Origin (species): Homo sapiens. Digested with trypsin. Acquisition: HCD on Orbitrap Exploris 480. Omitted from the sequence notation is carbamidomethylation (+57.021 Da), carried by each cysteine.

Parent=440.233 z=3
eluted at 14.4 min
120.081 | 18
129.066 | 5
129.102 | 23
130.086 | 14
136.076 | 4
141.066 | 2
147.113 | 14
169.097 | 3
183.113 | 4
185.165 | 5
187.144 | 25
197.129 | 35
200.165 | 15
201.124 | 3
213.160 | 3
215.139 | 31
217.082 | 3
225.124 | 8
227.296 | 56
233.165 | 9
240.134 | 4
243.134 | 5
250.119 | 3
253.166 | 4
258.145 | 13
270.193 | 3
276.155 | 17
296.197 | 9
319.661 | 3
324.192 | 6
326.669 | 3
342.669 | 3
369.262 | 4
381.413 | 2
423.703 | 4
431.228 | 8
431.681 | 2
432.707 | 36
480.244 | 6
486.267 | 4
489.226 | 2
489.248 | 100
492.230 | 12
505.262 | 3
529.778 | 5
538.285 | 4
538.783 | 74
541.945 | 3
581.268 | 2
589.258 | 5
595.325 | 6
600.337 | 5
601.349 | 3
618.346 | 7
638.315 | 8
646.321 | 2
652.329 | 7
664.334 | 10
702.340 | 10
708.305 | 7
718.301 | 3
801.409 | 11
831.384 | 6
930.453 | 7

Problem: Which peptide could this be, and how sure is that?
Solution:
#1 ELVLRSESEEK: almost certain

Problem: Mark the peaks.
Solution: y1-H2O = 129.102 | y1-NH3 = 130.086 | y1 = 147.113 | internal LV-CO = 185.165 | internal LV = 213.160 | a2 = 215.139 | internal SE = 217.082 | b2-H2O = 225.124 | b2 = 243.134 | y2-H2O = 258.145 | internal LR = 270.193 | y2 = 276.155 | b3-H2O = 324.192 | internal VLR = 369.262 | y7-H2O 2+ = 423.703 | y7 2+ = 432.707 | y8-H2O 2+ = 480.244 | internal LRSE = 486.267 | y8 2+ = 489.248 | y4 = 492.230 | y9-H2O 2+ = 529.778 | y9 2+ = 538.783 | y10 2+ = 595.325 | y6 = 708.305

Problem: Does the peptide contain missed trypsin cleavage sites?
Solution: Yes: after R5 (1 in all).

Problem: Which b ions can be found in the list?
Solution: b2.